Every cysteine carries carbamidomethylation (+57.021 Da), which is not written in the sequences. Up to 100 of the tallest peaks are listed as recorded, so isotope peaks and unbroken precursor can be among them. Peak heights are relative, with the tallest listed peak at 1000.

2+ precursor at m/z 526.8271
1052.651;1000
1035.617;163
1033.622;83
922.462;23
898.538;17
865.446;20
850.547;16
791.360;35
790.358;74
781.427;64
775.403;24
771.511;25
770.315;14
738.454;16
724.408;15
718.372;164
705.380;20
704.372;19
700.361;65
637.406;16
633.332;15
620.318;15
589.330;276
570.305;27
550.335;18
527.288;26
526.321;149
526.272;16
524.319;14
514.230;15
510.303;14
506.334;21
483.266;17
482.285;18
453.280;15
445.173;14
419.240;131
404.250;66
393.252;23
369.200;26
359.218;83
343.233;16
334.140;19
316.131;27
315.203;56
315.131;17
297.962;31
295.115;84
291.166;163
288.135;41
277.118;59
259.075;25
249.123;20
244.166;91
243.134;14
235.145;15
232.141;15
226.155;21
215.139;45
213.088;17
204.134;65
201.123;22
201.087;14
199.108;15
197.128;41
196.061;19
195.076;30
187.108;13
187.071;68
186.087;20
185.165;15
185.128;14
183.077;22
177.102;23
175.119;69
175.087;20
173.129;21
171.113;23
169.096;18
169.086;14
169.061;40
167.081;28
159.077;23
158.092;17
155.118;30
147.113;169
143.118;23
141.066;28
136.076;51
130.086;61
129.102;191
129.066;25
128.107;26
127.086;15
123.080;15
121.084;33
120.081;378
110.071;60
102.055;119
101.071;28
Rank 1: no peptide assigned
Observed mass: 1051.640 Da

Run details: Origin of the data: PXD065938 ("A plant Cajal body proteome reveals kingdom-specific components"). The sample material stems from Nicotiana benthamiana. Recorded for this sample: material: leaf nuclear fractions and isolated Cajal bodies; extract: fluorescence-activated sorted nuclei and particles, crosslink reversed; method: label-free, Orbitrap Exploris 480, top20 HCD; pooled peak list. For digestion, trypsin was used. These are deconvoluted peaks, so an ion of higher charge, the precursor included, can appear at its 1+ m/z.